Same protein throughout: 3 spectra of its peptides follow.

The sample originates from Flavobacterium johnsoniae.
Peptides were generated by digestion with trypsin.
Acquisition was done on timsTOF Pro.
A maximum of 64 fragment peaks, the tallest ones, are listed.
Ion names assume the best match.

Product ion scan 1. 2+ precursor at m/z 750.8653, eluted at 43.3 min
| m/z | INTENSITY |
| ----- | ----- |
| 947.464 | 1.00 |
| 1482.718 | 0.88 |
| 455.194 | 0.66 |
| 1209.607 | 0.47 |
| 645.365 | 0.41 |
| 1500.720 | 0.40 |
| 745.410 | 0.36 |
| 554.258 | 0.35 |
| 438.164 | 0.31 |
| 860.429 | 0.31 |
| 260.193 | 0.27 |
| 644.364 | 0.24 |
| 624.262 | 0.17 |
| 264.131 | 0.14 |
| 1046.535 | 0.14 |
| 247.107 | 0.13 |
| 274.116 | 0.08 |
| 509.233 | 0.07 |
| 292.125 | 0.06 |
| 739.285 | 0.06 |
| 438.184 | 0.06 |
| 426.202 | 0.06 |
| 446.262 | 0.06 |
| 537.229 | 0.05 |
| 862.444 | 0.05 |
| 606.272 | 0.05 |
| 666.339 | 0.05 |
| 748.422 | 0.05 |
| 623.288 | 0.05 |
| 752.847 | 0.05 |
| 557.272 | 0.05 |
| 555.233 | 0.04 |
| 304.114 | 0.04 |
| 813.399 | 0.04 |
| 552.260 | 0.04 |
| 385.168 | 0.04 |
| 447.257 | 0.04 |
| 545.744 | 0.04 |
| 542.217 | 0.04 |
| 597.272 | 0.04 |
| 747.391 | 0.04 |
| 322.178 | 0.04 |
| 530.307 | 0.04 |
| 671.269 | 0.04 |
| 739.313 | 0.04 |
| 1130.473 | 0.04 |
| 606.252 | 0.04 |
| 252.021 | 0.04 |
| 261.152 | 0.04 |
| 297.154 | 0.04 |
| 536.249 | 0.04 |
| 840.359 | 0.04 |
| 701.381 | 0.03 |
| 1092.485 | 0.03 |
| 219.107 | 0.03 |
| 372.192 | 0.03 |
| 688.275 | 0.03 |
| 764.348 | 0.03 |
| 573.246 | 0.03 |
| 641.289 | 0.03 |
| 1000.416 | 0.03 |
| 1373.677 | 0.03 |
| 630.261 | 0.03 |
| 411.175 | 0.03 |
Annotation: {"y2": 260.193, "a2": 264.131, "b2-H2O": 274.116, "b2": 292.125, "int SDT": 304.114, "int PTAD": 385.168, "int YYV": 426.202, "b3-NH3": 438.164, "y4": 446.262, "b3": 455.194, "b4-H2O": 536.249, "b4-NH3": 537.229, "b4": 554.258, "b5-H2O": 623.288, "b5-NH3": 624.262, "b5": 641.289, "y6": 644.364, "b6-NH3": 739.285, "y7": 745.410, "y8": 860.429, "y9": 947.464, "y10": 1046.535, "y11": 1209.607, "parent": 1500.720}
Sequence: QYYVSDTPTADIK
Conf.: 99%
Runners-up: none close

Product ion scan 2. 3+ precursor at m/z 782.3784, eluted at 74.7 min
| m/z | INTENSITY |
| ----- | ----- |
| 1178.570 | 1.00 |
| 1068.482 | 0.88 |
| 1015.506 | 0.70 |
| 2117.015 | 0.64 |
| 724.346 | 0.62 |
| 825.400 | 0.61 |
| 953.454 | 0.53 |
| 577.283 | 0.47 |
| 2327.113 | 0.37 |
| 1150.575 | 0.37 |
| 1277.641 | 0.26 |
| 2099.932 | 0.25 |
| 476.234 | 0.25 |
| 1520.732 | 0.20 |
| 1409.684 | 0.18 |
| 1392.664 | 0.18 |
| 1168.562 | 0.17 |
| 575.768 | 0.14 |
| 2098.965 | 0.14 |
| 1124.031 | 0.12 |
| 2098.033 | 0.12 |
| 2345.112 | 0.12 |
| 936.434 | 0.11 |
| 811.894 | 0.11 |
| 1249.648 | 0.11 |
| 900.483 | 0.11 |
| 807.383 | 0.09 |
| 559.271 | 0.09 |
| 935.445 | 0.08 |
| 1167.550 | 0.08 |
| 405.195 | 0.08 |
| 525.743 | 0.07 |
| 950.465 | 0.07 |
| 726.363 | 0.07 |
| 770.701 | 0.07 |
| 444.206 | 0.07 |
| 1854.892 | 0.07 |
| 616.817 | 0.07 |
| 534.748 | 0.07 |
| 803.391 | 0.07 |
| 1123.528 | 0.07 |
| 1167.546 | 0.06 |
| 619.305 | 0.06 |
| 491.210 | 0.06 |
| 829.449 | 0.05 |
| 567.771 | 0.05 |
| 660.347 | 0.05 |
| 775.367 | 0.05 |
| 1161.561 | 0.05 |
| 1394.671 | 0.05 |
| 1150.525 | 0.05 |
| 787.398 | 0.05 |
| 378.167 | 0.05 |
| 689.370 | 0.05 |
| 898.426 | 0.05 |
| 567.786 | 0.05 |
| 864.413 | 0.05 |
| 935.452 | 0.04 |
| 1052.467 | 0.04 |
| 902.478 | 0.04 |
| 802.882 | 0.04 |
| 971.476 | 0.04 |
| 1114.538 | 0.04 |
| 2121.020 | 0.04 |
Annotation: {"int DYV": 378.167, "y3": 405.195, "int VDQT": 444.206, "y4": 476.234, "b4": 491.210, "y9-H2O++": 525.743, "y9++": 534.748, "y5-H2O": 559.271, "y10-NH3++": 575.768, "y5": 577.283, "b5": 619.305, "y6": 724.346, "b14-NH3++": 802.882, "b14-NH3++ 13C": 803.391, "y7-H2O": 807.383, "y7": 825.400, "b7": 829.449, "b8": 900.483, "y8-H2O": 935.445, "b16++": 935.452, "y8-NH3": 936.434, "y8": 953.454, "b9": 1015.506, "y9": 1068.482, "y19-H2O++": 1114.538, "y19++": 1123.528, "y19++ 13C": 1124.031, "y10-NH3": 1150.525, "a10": 1150.575, "b10-NH3": 1161.561, "y10": 1167.550, "b10": 1178.570, "a11": 1249.648, "b11": 1277.641, "b12": 1392.664, "b13": 1520.732, "y16": 1854.892, "y18-H2O": 2098.965, "y18": 2117.015, "parent": 2345.112}
Sequence: VEDFKPLADYVDQTFTAEEK
Conf.: 99%
Runners-up: none close

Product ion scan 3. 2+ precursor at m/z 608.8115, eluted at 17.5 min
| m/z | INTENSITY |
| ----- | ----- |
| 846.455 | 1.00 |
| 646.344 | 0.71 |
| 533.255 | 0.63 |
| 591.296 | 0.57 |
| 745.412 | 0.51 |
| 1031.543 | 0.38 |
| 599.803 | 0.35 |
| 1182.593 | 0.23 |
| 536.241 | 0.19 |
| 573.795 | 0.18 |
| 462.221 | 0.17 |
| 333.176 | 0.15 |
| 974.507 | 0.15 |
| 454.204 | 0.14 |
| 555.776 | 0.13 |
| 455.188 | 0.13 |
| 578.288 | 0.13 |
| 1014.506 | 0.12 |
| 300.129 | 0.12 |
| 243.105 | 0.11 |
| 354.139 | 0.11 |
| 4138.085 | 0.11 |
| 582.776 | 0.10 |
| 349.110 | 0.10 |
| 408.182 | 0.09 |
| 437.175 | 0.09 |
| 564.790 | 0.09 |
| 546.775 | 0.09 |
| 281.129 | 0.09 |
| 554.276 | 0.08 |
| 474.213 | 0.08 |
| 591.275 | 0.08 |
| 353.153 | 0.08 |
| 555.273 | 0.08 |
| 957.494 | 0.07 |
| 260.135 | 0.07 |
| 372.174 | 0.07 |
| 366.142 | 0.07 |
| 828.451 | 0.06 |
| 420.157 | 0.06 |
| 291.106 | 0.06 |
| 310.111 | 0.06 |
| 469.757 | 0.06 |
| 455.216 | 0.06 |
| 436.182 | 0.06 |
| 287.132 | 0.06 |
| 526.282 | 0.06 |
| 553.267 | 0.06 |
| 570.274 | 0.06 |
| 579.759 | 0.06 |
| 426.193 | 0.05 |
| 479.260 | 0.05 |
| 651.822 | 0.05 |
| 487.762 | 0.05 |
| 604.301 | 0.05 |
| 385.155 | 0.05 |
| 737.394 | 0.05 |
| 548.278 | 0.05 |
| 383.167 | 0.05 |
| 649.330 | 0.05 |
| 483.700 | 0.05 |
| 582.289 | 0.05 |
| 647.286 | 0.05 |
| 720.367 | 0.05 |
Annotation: {"b3": 243.105, "int NGQ": 300.129, "y3": 333.176, "b4-H2O": 353.153, "b4-NH3": 354.139, "b5-H2O": 454.204, "b5-NH3": 455.188, "y4": 462.221, "y9++": 487.762, "y5": 533.255, "b6-H2O": 553.267, "y11-NH3++": 564.790, "parent-H2O++": 599.803, "y6": 646.344, "b8-H2O": 737.394, "y7": 745.412, "y8-H2O": 828.451, "y8": 846.455, "y9-NH3": 957.494, "y9": 974.507, "y10-NH3": 1014.506, "y10": 1031.543}
Sequence: ANGQTVLAEGEK
Conf.: 99%
Runners-up: none close

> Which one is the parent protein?
Peptidase M1 membrane alanine aminopeptidase domain-containing protein (SAMN05444388_101130, A0A1M5FVS1).

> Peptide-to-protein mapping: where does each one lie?
ANGQTVLAEGEK (108-119), QYYVSDTPTADIK (584-596), VEDFKPLADYVDQTFTAEEK (633-652).

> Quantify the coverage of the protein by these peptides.
The peptides cover 45 of the 745 residues, i.e. 6%.